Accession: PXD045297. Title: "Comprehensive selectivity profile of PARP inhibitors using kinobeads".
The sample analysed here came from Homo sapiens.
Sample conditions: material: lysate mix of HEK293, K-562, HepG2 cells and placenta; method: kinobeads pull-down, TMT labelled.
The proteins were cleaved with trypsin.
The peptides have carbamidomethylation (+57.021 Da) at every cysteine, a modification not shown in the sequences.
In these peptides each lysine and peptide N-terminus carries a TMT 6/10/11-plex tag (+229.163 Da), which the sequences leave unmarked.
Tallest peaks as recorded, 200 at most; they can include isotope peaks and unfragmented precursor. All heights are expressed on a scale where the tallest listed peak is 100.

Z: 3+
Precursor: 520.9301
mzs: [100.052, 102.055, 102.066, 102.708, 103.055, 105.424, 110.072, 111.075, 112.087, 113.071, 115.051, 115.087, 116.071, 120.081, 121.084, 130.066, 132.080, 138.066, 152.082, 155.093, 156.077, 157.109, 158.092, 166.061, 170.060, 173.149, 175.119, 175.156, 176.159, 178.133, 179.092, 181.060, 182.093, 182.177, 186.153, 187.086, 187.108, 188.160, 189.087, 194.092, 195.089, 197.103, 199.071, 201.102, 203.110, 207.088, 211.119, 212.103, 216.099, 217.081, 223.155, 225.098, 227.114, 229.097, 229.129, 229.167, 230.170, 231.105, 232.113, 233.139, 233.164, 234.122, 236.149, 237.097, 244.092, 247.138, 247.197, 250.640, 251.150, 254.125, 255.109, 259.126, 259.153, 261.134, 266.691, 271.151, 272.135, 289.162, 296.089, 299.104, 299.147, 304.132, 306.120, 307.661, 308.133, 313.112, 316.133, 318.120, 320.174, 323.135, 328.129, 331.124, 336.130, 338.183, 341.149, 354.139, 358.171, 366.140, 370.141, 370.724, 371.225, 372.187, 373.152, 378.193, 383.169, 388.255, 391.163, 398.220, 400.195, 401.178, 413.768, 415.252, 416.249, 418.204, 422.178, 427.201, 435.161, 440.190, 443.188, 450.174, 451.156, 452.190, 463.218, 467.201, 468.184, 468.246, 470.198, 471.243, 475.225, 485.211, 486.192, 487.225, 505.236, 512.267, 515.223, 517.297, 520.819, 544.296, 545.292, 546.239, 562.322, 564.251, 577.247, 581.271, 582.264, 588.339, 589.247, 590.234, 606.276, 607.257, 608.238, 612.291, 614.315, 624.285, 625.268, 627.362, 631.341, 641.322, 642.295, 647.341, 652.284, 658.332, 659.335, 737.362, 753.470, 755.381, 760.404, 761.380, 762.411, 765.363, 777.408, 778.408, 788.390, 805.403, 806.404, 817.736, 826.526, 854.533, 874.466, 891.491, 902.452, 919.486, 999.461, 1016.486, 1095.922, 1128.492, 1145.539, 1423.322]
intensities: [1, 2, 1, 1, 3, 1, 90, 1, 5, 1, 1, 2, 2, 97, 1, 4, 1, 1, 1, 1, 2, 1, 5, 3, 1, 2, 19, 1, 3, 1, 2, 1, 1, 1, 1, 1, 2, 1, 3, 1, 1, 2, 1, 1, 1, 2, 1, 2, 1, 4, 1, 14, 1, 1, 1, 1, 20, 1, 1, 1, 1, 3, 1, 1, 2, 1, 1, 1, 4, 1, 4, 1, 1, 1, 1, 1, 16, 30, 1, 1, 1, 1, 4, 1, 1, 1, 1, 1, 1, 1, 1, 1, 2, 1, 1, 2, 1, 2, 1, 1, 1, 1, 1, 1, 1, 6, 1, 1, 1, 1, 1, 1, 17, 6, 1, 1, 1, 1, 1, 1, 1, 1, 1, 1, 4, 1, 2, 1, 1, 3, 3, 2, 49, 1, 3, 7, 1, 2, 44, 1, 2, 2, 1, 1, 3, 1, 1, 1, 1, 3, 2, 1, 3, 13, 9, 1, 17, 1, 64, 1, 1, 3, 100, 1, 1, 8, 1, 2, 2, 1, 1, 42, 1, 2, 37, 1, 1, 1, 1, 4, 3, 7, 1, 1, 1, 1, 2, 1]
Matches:
1. WENFIHSENR, 0.99
Mods: only the fixed ones; Molecular formula: C67[13C]4H102N19[15N]O20; From protein: Casein kinase II subunit alpha' (CSNK2A2, P19784); Position in protein: 282-291; Protein's organism: Homo sapiens; Stretches of unproven order: none
Assignments: y1 +R = 175.119, y2 +N = 289.162, y3 +E = 418.204, y4 +S = 505.236, y5 +H = 642.295, y6 +I = 755.381, y6^2+ = 378.193, y7 +F = 902.452, y8 +N = 1016.486, y9 +E = 1145.539, b1 +W = 416.249, b2 +E = 545.292, b3 +N = 659.335, b4 +F = 806.404, b5 +I = 919.486, y1-H2O = 157.109, y1-NH3 = 158.092, y2-H2O = 271.151, y2-NH3 = 272.135, y3-H2O = 400.195, y3-NH3 = 401.178, y4-H2O = 487.225, y5-H2O = 624.285, y5-NH3 = 625.268, y6-H2O = 737.362, y8-NH3 = 999.461, b3-H2O = 641.322, b4-H2O = 788.390, a1 = 388.255, a2 = 517.297, a3 = 631.341, a4 = 778.408, a5 = 891.491, int. SE-CO = 189.087, int. HS-CO = 197.103, int. SE-H2O = 199.071, int. HS-H2O = 207.088, int. EN-CO = 216.099, int. SE = 217.081, int. IH-CO = 223.155, int. HS = 225.098, int. EN = 244.092, int. IH = 251.150, int. SEN-H2O = 313.112, int. IHS-H2O = 320.174, int. SEN = 331.124, int. HSE-H2O = 336.130, int. IHS = 338.183, int. HSE = 354.139, int. ENF-H2O = 373.152, int. ENF = 391.163, int. FIH = 398.220, int. HSEN = 468.184, imm E = 102.055, imm H = 110.072, imm R-NH3 = 112.087, imm F = 120.081, cleaved tag = 230.170, imm H iso1 = 111.075, imm F iso1 = 121.084